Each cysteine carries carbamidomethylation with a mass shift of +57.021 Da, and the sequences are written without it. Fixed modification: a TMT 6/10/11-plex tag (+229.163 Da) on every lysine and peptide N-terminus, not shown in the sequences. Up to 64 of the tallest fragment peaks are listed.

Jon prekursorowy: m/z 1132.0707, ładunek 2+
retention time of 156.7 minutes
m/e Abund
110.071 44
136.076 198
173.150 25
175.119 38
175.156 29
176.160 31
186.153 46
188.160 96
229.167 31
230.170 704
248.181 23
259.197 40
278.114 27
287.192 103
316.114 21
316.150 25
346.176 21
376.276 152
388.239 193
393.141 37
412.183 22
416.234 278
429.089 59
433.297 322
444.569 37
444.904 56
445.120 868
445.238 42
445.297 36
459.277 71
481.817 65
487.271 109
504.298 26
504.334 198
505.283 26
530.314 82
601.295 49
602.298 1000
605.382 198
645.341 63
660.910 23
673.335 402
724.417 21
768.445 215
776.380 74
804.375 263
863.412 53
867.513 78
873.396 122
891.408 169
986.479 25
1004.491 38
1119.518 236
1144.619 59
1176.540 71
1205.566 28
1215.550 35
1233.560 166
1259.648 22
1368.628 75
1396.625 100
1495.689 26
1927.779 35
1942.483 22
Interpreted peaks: 136.076 is Y immonium; 230.170 is cleaved tag; 259.197 is a1; 278.114 is internal GGY; 287.192 is b1; 316.114 is internal EAD; 316.150 is internal SLD; 376.276 is y1; 388.239 is a2; 393.141 is internal DGGY; 416.234 is b2; 433.297 is y2; 459.277 is a3; 487.271 is b3; 504.334 is y3; 602.298 is b4; 605.382 is y4; 645.341 is a5; 673.335 is b5; 768.445 is y5; 776.380 is a6; 804.375 is b6; 863.412 is a7; 867.513 is y6; 873.396 is b7-H2O; 891.408 is b7; 986.479 is b8-H2O; 1004.491 is b8; 1119.518 is b9; 1144.619 is y9; 1176.540 is b10; 1205.566 is a11; 1215.550 is b11-H2O; 1233.560 is b11; 1259.648 is y10; 1368.628 is a12; 1396.625 is b12; 1495.689 is b13
First choice: GEADAMSLDGGYVYTAGK
Estimated confidence: 0.99
Modified residues: only the fixed ones
Elemental formula: C93[13C]8H157N21[15N]2O33S
Precursor error: +1.1 ppm
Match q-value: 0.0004
From protein: Lactotransferrin (LTF, P02788)
Residues: 406-423
Species: Homo sapiens
Neutral mass: 2262.127 Da
Order taken from the database: none

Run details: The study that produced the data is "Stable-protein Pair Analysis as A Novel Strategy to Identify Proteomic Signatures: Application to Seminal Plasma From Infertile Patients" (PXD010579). Sample source (organism): Homo sapiens. Cell-free seminal plasma; reduction with TCEP, alkylation with IAA, acetone precipitation, trypsin digestion; TMT 10-plex labelling, C18 clean-up; nano-LC C18 320 min gradient on LTQ-Orbitrap Velos, positive mode, top-50 HCD MS2. The sample: material: seminal plasma. Peptides were generated by digestion with trypsin. Mass spectrometer: LTQ Orbitrap Velos. Fragmentation method: HCD.